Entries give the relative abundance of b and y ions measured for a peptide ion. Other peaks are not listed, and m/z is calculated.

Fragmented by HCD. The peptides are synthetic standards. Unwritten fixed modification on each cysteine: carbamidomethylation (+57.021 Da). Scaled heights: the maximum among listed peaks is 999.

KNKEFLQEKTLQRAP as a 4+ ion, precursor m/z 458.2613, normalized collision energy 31
[
(535.801,999) <y9^2>
(572.325,764) <b14^3>
(567.981,705) <y14^3>
(592.343,705) <y10^2>
(685.399,529) <y6>
(471.772,353) <y8^2>
(665.878,353) <y11^2>
(444.254,294) <y11^3>
(573.319,294) <b9^2>
(730.399,294) <y12^2>
(243.145,176) <b2>
(407.251,176) <y7^2>
(813.494,176) <y7>
(343.203,118) <y6^2>
(380.721,118) <b6^2>
(500.283,118) <b4>
(529.967,118) <y13^3>
(647.351,118) <b5>
(942.537,118) <y8>
(324.179,59) <b5^2>
(371.240,59) <b3>
(395.231,59) <y10^3>
]

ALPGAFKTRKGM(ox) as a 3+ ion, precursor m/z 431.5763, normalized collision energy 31
[
(554.800,999) <y10^2>
(506.274,529) <y9^2>
(185.128,147) <b2>
(477.763,103) <y8^2>
(507.271,73) <y4>
(442.245,59) <y7^2>
(608.318,59) <y5>
(736.413,44) <y6>
(166.053,29) <y1>
(368.710,29) <y6^2>
(883.482,29) <y7>
]

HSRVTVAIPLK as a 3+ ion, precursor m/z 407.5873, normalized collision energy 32
[
(376.214,999) <b7^2>
(751.421,659) <b7>
(432.756,470) <b8^2>
(864.505,340) <b8>
(147.113,320) <y1>
(357.250,180) <y3>
(340.696,130) <b6^2>
(260.197,80) <y2>
(680.384,70) <b6>
(291.161,50) <b5^2>
(481.283,40) <b9^2>
(542.348,40) <y10^2>
(581.315,30) <b5>
(191.103,20) <b3^2>
(541.371,20) <y5>
(381.199,10) <b3>
(470.334,10) <y4>
]

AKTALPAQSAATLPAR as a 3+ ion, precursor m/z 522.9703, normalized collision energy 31
[
(628.378,999) <y6>
(557.341,779) <y5>
(343.209,669) <y3>
(786.447,599) <y8>
(485.308,480) <b5>
(699.415,360) <y7>
(456.293,310) <y4>
(653.398,240) <b7>
(200.139,150) <b2>
(291.684,130) <b6^2>
(175.119,100) <y1>
(541.801,100) <y11^2>
(781.457,100) <b8>
(868.489,80) <b9>
(327.203,70) <b7^2>
(914.505,70) <y9>
(172.108,60) <y3^2>
(434.748,60) <b9^2>
(939.526,60) <b10>
(301.187,50) <b3>
(372.224,50) <b4>
(391.232,50) <b8^2>
(582.361,40) <b6>
(985.543,30) <y10>
(246.156,20) <y2>
(1010.563,20) <b11>
(470.267,10) <b10^2>
(1082.595,10) <y11>
]

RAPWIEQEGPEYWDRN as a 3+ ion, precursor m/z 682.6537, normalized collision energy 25
[
(490.217,999) <y7^2>
(624.362,939) <b5>
(1036.448,759) <y8>
(979.427,649) <y7>
(590.268,639) <y4>
(518.728,529) <y8^2>
(1067.527,509) <b9>
(511.278,470) <b4>
(1010.505,430) <b8>
(753.404,400) <b6>
(881.463,330) <b7>
(404.189,320) <y3>
(753.331,320) <y5>
(505.756,310) <b8^2>
(377.206,290) <b6^2>
(1165.491,280) <y9>
(534.267,250) <b9^2>
(647.315,190) <b11^2>
(289.162,150) <y2>
(228.146,130) <b2>
(441.235,120) <b7^2>
(312.684,100) <b5^2>
(882.374,100) <y6>
(957.450,100) <b15^2>
(133.061,80) <y1>
(583.249,70) <y9^2>
(728.846,60) <b12^2>
(909.908,50) <y14^2>
(1422.592,50) <y11>
(256.142,30) <b4^2>
(711.800,30) <y11^2>
(821.886,30) <b13^2>
(295.638,20) <y4^2>
(582.793,20) <b10^2>
]

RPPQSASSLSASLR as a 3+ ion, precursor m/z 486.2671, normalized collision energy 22
[
(533.304,999) <y5>
(446.272,330) <y4>
(811.406,210) <b8>
(375.235,190) <y3>
(506.265,180) <b10^2>
(646.388,180) <y6>
(462.749,170) <b9^2>
(820.452,150) <y8>
(637.342,140) <b6>
(406.206,130) <b8^2>
(733.420,120) <y7>
(319.174,100) <b6^2>
(362.690,100) <b7^2>
(602.320,80) <y12^2>
(724.374,80) <b7>
(924.490,80) <b9>
(267.156,60) <y5^2>
(323.698,60) <y6^2>
(479.272,60) <b4>
(566.305,50) <b5>
(175.119,30) <y1>
(254.161,20) <b2>
(283.656,20) <b5^2>
(288.203,20) <y2>
(410.730,20) <y8^2>
]

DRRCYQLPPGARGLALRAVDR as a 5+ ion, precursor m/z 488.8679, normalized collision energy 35
[
(483.620,999) <y14^3>
(175.119,819) <y1>
(496.740,360) <b7^2>
(521.314,280) <y15^3>
(485.793,260) <y9^2>
(451.269,240) <y13^3>
(571.298,220) <b15^3>
(440.198,210) <b6^2>
(460.251,210) <y4>
(622.304,100) <b10^2>
(564.001,90) <y16^3>
(608.993,80) <b16^3>
(290.146,70) <y2>
(376.169,70) <b5^2>
(389.214,70) <y3>
(490.918,70) <b12^3>
(618.355,50) <y17^3>
(214.622,40) <b3^2>
(294.637,40) <b4^2>
(400.741,40) <y7^2>
(657.822,40) <b11^2>
(195.111,20) <y3^2>
(376.232,20) <y10^3>
]

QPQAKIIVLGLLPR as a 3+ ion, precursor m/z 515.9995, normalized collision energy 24
[
(555.361,999) <y5>
(668.445,440) <y6>
(498.340,160) <y4>
(385.256,150) <y3>
(334.726,130) <y6^2>
(767.514,110) <y7>
(272.172,90) <y2>
(249.674,20) <y4^2>
(384.261,20) <y7^2>
(439.777,20) <b8^2>
(496.319,20) <b9^2>
(660.940,20) <y12^2>
(880.598,20) <y8>
(278.184,10) <y5^2>
]

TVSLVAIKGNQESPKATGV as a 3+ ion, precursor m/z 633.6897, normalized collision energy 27
[
(849.973,999) <y17^2>
(201.123,410) <b2>
(749.915,410) <y15^2>
(700.381,380) <y14^2>
(664.862,120) <y13^2>
(806.457,120) <y16^2>
(288.155,110) <b3>
(572.340,100) <y6>
(608.320,80) <y12^2>
(659.372,70) <y7>
(1087.538,70) <y11>
(401.239,50) <b4>
(712.891,30) <b14^2>
(788.415,30) <y8>
(1215.633,30) <y12>
(175.108,20) <y2>
(500.308,20) <b5>
]

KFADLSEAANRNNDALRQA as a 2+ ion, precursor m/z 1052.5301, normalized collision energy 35
[
(821.916,999) <y15^2>
(558.336,820) <y5>
(657.337,178) <y12^2>
(943.977,178) <b17^2>
(462.235,107) <b4>
(487.299,107) <y4>
(347.208,71) <b3>
(374.215,71) <y3>
(765.374,71) <y14^2>
(879.430,71) <y16^2>
(901.449,71) <y8>
(1008.006,71) <b18^2>
(575.319,36) <b5>
(673.363,36) <y6>
(773.866,36) <b14^2>
(787.406,36) <y7>
(791.393,36) <b7>
(809.384,36) <b15^2>
(914.948,36) <y17^2>
(988.483,36) <y18^2>
(1546.724,36) <b14>
]

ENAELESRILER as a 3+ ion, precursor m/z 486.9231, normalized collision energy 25
[
(508.298,999) <y8^2>
(608.338,569) <y10^2>
(451.756,529) <y7^2>
(572.820,500) <y9^2>
(387.235,260) <y6^2>
(665.360,80) <y11^2>
(244.093,40) <b2>
(417.246,30) <y3>
(175.119,20) <y1>
(343.719,20) <y5^2>
(530.330,20) <y4>
(304.162,10) <y2>
(315.130,10) <b3>
]